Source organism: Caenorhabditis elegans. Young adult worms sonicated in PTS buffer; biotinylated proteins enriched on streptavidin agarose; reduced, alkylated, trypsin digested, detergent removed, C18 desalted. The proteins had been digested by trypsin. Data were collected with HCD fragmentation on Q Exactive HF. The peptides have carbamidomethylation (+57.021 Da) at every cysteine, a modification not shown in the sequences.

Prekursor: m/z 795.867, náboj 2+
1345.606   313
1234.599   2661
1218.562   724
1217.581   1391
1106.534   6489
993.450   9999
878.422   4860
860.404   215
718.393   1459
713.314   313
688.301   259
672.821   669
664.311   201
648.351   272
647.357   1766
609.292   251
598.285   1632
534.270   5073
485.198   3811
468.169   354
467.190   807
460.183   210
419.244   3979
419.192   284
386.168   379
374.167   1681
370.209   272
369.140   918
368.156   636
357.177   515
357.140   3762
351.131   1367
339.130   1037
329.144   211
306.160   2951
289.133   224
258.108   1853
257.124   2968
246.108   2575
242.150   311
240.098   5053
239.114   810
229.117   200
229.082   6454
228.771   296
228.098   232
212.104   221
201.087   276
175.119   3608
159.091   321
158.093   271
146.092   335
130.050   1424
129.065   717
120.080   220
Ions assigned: 175.12: y1 +R, 306.16: y2 +M, 419.24: y3 +L, 534.27: y4 +D, 647.36: y5 +L, 718.39: y6 +A, 878.42: y7 +C, 993.45: y8 +D, 1106.53: y9 +L, 1234.60: y10 +Q, 229.08: b2 +(+42.01)-GE, 357.14: b3 +Q, 485.20: b4 +Q, 598.29: b5 +L, 713.31: b6 +D, 158.09: y1-17, 289.13: y2-17, 860.40: y7-18, 609.29: y10-17(2+), 672.82: y11-18(2+), 339.13: b3-18, 467.19: b4-18, 468.17: b4-17, 201.09: a2, 329.14: a3, 229.12: int LD, 240.10: int EQ-18, 242.15: int QL, 257.12: int QQ, 258.11: int EQ, 357.18: int QLD, 368.16: int EQQ-18, 370.21: int QQL, 386.17: int EQQ, 460.18: int LDCA
Candidate sequences: {"(+42.01)-GEQQLDCALDLMR": "99%"}
Chemical formula: C64H107N19O24S2
Cleavages seen: 11 of 12
Neutral mass: 1589.719 Da
Order not shown by the fragments: G1-E2